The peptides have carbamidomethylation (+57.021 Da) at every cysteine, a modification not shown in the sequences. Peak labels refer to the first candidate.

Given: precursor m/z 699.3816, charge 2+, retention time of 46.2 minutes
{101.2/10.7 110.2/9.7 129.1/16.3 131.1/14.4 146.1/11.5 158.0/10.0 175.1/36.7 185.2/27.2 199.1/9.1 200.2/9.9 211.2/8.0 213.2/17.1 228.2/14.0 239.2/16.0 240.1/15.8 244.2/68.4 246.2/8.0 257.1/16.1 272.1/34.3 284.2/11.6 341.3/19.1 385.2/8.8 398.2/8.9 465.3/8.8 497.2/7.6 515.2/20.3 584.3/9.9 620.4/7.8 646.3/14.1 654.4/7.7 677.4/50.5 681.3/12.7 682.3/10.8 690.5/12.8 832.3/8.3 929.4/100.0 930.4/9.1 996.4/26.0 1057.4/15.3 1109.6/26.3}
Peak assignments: 929.4 y8, 175.1 y1, 185.2 a2, 341.3 b3, 213.2 b2, 1057.4 y9, 646.3 y5, 228.2 y2-H2O, 690.5 precursor-H2O++, 158.0 y1-NH3, 930.4 y8 isotope, 465.3 y8++, 832.3 y7, 246.2 y2
Rank 1: IVQQPGETWIAR
How sure: 99%
Modifications: none
Formula: C63H100N18O18
Calculated mass: 1396.7463 Da
Error: +1.7 ppm
Explained intensity: 40%
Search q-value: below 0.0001
Order not fixed by the main ion series: I1-V2, G6-E7, T8-I10

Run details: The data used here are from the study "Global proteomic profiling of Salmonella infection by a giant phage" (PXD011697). The sample comes from Salmonella phage SPN3US. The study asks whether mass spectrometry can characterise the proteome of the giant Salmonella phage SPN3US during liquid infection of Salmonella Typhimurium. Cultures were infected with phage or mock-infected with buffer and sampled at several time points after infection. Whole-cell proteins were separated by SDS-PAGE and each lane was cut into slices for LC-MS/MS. Recorded for this sample: material: cells; medium: M9CA medium with glucose. Proteins were subjected to digestion with trypsin. The measurements were made on Orbitrap Fusion Lumos. Low-resolution MS/MS; allow 0.5 m/z on fragment masses.